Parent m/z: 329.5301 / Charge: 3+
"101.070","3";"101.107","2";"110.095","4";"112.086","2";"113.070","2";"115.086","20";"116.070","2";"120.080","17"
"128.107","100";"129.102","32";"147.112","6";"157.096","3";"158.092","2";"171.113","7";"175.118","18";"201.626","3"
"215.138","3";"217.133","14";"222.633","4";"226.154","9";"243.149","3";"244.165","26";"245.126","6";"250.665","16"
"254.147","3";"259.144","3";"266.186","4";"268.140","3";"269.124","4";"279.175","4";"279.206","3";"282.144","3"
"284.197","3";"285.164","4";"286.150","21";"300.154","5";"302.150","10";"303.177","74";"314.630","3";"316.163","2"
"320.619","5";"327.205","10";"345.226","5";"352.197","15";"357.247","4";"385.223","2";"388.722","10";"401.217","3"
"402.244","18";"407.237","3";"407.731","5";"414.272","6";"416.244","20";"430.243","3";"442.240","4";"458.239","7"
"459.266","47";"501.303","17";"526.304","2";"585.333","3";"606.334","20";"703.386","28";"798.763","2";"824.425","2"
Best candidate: [Acetyl]-LKPFGVQR, high
Modified residues: acetylation on the N-terminus; Molecular formula: C46H75N13O11; Calculated mass: 985.5709 Da; Bond coverage: 7 of 7; Source protein: Glyoxylate reductase/hydroxypyruvate reductase (GRHPR, Q9UBQ7); Measured neutral mass: 985.568 Da; Order not shown by the fragments: none
Fragment matches: 101.07 is Q immonium; 101.11 is K immonium; 112.09 is R-NH3 immonium; 120.08 is F immonium; 128.11 is a1+; 129.10 is internal-GV-CO; 157.10 is internal-GV; 158.09 is y1-NH3+; 175.12 is y1+; 201.63 is y3++; 217.13 is internal-PF-CO; 226.15 is internal-KP; 245.13 is internal-PF; 266.19 is b2-H2O+; 284.20 is b2+; 285.16 is y2-H2O+; 286.15 is y2-NH3+; 302.15 is internal-PFG; 303.18 is y2+; 352.20 is y6++; 401.22 is internal-PFGV; 402.24 is y3+; 407.73 is y7-NH3++; 416.24 is y7++; 430.24 is internal-KPFG; 442.24 is y4-NH3+; 459.27 is y4+; 585.33 is b5+; 606.33 is y5+; 703.39 is y6+

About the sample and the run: The biological material was derived from Homo sapiens. Protein digestion was performed with trypsin. The experiment used HCD for fragmentation.